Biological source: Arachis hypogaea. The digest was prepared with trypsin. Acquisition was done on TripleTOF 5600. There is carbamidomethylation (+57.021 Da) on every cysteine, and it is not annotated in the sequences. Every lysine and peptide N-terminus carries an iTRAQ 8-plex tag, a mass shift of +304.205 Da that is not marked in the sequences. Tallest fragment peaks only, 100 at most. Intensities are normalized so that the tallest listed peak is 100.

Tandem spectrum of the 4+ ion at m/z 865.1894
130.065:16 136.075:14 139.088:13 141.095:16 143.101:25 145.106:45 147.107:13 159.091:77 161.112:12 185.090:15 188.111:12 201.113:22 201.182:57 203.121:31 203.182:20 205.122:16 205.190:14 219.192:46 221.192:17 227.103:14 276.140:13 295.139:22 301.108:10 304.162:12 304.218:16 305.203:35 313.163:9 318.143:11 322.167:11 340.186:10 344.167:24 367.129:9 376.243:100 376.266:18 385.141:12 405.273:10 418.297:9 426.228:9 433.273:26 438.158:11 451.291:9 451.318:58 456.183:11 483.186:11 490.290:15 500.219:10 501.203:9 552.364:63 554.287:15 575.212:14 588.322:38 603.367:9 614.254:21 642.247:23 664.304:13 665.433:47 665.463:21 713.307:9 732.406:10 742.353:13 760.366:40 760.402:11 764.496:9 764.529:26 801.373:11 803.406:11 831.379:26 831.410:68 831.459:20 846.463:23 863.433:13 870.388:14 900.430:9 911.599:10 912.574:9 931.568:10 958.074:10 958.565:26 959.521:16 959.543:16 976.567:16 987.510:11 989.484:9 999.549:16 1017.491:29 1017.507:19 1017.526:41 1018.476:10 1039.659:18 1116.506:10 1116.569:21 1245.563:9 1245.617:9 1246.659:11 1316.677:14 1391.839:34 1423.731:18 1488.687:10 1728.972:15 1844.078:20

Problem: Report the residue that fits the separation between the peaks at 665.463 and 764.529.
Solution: The match is valine (V): gap 99.066, residue mass 99.068.

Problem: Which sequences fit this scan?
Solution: APN[Deamidated]GDAWVEANGQQYSPSQIGAFVLTK, probable

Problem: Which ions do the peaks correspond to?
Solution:
m/z 136.075: imm(Y)
m/z 159.091: imm(W)
m/z 376.243: b(1)
m/z 451.318: y(1)
m/z 552.364: y(2)
m/z 588.322: b(3)
m/z 642.247: int. PN[Deamidated]GDAW
m/z 665.463: y(3)
m/z 742.353: b(5)-H2O
m/z 760.366: b(5)
m/z 764.529: y(4)
m/z 831.410: b(6)
m/z 911.599: y(5)
m/z 1017.491: b(7)
m/z 1039.659: y(7)
m/z 1116.569: b(8)
m/z 1245.617: b(9)